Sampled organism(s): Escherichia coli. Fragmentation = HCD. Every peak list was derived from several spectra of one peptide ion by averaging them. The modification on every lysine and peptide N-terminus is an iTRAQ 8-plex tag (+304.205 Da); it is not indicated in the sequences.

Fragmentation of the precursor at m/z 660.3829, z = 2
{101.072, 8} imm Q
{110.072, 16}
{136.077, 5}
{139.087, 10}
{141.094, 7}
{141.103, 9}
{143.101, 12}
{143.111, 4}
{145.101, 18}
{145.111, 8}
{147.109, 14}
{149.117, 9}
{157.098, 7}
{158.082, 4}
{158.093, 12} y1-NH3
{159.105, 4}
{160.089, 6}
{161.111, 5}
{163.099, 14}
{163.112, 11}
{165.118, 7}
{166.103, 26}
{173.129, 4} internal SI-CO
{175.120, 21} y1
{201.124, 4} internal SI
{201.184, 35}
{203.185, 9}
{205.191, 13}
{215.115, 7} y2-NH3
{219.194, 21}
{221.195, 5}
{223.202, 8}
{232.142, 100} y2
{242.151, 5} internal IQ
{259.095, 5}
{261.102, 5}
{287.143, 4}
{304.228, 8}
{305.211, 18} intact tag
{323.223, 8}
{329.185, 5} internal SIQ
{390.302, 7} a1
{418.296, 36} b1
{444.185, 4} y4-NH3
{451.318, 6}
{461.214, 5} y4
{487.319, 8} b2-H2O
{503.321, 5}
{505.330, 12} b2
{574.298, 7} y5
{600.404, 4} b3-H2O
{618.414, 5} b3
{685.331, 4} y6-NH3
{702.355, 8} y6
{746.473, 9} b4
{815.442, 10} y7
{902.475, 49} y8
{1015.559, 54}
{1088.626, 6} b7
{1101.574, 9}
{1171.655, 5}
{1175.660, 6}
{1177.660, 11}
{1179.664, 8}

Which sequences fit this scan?
ISIQLNDGR
Chance of being right: 99%

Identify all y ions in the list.
y1, y2, y4, y5, y6, y7 and y8.

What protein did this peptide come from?
Periplasmic pH-dependent serine endoprotease DegQ (degQ, P39099), residues 117 to 125.

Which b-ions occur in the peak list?
b1, b2, b3, b4 and b7.